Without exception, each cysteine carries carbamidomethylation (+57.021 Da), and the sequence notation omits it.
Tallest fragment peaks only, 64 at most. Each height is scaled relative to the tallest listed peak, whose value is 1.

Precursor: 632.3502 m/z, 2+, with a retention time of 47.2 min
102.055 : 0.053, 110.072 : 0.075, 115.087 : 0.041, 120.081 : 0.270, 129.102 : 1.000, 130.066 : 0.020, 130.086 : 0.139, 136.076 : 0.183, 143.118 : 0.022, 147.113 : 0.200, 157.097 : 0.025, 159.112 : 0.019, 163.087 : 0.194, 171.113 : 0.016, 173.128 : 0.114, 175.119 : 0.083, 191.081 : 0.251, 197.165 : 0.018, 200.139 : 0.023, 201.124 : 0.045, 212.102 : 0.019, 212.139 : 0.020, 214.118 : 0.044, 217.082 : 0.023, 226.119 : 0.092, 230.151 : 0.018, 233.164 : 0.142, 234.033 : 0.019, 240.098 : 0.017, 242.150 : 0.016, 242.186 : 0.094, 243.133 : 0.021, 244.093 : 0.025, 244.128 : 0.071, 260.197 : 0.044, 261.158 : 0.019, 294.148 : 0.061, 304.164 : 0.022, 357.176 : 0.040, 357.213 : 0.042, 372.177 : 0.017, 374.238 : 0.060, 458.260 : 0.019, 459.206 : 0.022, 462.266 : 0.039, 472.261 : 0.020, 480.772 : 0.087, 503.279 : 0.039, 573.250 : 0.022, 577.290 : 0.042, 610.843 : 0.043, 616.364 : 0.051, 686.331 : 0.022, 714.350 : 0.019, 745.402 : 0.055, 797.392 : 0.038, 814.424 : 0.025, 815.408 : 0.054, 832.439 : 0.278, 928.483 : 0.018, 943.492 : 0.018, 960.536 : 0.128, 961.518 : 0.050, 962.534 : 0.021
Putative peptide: (carb)-FLKSELENIK (99%)
Modifications: carbamylation on the N-terminus; Monoisotopic mass: 1262.6871 Da; Error: -1.0 ppm; Share of listed intensity explained: 68%; Protein's organism: Homo sapiens; Observed mass: 1262.686 Da; Residues whose order the peaks leave open: none
Peaks accounted for: 147.113 is y1 | 260.197 is y2 | 374.238 is y3 | 503.279 is y4 | 616.364 is y5 | 745.402 is y6 | 832.439 is y7 | 960.536 is y8 | 480.772 is y8 2+ | 191.081 is b1 | 304.164 is b2 | 129.102 is y1-H2O | 130.086 is y1-NH3 | 242.186 is y2-H2O | 357.213 is y3-NH3 | 814.424 is y7-H2O | 815.408 is y7-NH3 | 943.492 is y8-NH3 | 472.261 is y8-NH3 2+ | 163.087 is a1 | 217.082 is int(SE) | 243.133 is int(EL) | 244.093 is int(EN) | 357.176 is int(LEN) | 372.177 is int(ELE) | 458.260 is int(LKSE) | 459.206 is int(SELE) | 102.055 is immonium E | 120.081 is immonium F

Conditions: The biological source of the sample is Homo sapiens. enzyme=trypsin. The technique used to fragment the peptides was HCD.